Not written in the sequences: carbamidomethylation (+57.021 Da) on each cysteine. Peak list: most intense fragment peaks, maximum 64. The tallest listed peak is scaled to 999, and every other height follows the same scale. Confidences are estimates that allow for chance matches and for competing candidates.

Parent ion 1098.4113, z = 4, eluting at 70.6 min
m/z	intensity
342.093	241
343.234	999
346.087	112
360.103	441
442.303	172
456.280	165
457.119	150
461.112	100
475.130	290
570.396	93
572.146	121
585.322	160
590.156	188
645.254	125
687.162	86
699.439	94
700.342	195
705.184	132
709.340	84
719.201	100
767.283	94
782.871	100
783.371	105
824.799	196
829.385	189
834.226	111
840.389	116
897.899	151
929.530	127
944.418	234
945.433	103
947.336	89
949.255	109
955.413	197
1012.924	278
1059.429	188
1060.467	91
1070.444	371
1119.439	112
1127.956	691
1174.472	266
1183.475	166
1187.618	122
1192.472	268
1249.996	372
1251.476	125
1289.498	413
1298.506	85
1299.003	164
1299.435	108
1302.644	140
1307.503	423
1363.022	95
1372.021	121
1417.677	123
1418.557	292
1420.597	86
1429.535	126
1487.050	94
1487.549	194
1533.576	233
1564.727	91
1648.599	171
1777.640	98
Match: VKIDEDEDDDDEDDEDDEDDDDDDFDDEETEEKVPVK
Conf.: 99%
Bonds covered: 28 of 36 | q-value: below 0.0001 | Precursor neutral mass: 4389.616 Da
Peak labels: 343.234 [y3], 442.303 [y4], 570.396 [y5], 699.439 [y6], 929.530 [y8], 1187.618 [y10], 1302.644 [y11], 1417.677 [y12], 709.340 [y12^2], 1564.727 [y13], 782.871 [y13^2], 840.389 [y14^2], 897.899 [y15^2], 955.413 [y16^2], 1012.924 [y17^2], 1070.444 [y18^2], 1127.956 [y19^2], 1192.472 [y20^2], 1249.996 [y21^2], 1307.503 [y22^2], 1372.021 [y23^2], 1429.535 [y24^2], 1487.050 [y25^2], 456.280 [b4], 585.322 [b5], 700.342 [b6], 829.385 [b7], 944.418 [b8], 1174.472 [b10], 1289.498 [b11], 645.254 [b11^2], 1418.557 [b12], 1533.576 [b13], 767.283 [b13^2], 1648.599 [b14], 824.799 [b14^2], 1777.640 [b15], 1119.439 [y19-NH3^2], 1183.475 [y20-H2O^2], 1298.506 [y22-H2O^2], 1299.003 [y22-NH3^2], 1363.022 [y23-H2O^2], 342.093 [int DED-H2O], 346.087 [int DDD], 360.103 [int DED], 461.112 [int DDDD], 475.130 [int DEDD], 783.371 [y13^2 M+1], 1487.549 [y25^2 M+1]

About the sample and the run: Derived from Cricetulus griseus. The sample: strain: CHO-K1 (monoclonal antibody producing); material: cells; medium: SFM-II; treatment: 37 °C (no shift). The digest was prepared with trypsin. MS instrument: Orbitrap Eclipse | fragmentation: HCD.